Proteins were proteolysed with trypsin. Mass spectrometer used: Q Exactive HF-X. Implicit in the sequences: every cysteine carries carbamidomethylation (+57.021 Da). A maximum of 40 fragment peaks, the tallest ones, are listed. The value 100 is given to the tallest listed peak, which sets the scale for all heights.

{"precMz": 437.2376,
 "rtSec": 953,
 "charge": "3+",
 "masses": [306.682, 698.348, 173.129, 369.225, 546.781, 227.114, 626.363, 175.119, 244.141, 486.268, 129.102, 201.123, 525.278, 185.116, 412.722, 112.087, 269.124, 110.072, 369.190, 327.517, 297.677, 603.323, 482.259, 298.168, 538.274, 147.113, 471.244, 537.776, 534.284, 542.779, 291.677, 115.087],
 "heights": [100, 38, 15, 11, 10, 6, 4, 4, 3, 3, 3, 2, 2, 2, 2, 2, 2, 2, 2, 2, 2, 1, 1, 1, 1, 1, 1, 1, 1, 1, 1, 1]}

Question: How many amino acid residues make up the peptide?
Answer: Residue count: 11.

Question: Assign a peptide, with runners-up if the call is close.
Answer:
- SIERPDSRPPR: 98%

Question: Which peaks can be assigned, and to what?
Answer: 175.12 y1, 369.23 y3, 185.12 y3(2+), 306.68 y5(2+), 412.72 y7(2+), 327.52 y8(3+), 201.12 b2, 486.27 b4, 698.35 b6, 471.24 b8(2+), 297.68 y5-H2O(2+), 298.17 y5-NH3(2+), 482.26 y8-NH3(2+), 546.78 y9-NH3(2+), 603.32 y10-NH3(2+), 173.13 a2, 244.14 internal SR, 369.19 internal RPD, 112.09 imm. R-NH3